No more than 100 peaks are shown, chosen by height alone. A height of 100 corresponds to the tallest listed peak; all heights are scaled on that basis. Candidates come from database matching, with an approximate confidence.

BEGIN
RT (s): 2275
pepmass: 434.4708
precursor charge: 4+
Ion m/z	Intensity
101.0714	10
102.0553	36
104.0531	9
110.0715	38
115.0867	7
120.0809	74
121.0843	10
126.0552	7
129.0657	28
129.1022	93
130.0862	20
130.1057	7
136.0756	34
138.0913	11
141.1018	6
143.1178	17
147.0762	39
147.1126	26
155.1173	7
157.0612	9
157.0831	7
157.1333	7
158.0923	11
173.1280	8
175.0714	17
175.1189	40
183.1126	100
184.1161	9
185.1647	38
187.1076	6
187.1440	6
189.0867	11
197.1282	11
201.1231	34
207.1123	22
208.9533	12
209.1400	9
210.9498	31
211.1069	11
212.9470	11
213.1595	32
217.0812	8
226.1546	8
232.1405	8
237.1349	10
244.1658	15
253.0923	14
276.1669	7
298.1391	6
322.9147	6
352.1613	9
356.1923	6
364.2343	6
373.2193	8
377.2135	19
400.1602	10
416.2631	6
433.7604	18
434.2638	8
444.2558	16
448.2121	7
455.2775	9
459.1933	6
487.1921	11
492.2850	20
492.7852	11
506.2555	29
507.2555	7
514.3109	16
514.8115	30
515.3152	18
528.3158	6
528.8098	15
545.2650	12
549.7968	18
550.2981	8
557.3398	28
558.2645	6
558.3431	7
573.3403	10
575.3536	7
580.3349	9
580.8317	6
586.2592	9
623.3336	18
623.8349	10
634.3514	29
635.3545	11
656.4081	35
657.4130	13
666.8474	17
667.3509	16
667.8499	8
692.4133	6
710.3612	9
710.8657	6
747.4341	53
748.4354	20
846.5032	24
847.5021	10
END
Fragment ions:
102.0553	a1+
110.0715	immonium H
120.0809	immonium F
121.0843	immonium F 13C
158.0923	y1-NH3+
175.1189	y1+
201.1231	a2+
211.1069	b2-H2O+
276.1669	y2+
298.1391	b3-H2O+
352.1613	internal DHV
377.2135	y3+
400.1602	internal FDH
487.1921	internal SFDH
492.2850	y8++
492.7852	y8++ 13C
506.2555	y4+
507.2555	y4+ 13C
549.7968	y9++
550.2981	y9++ 13C
623.3336	y10++
623.8349	y10++ 13C
634.3514	y5+
635.3545	y5+ 13C
666.8474	y11++
667.3509	y11++ 13C
667.8499	y11++ 13C2
710.3612	y12++
710.8657	y12++ 13C
747.4341	y6+
748.4354	y6+ 13C
846.5032	y7+
847.5021	y7+ 13C
Match: EVSSSFDHVIKETTR - 0.99
Theoretical neutral mass: 1733.8584 Da
Protein match: Mitochondrial carrier homolog 2 (MTCH2, Q9Y6C9)
Measured neutral mass: 1733.854 Da
Residues whose order the peaks leave open: E1-S3

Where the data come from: This one is from Homo sapiens. Conditions of this sample: material: peripheral blood mononuclear cells; treatment: inflammatory stimulation; extract: nuclear proteins; method: Q Exactive LC-MS/MS. Digest: trypsin. The fragmentation method was HCD.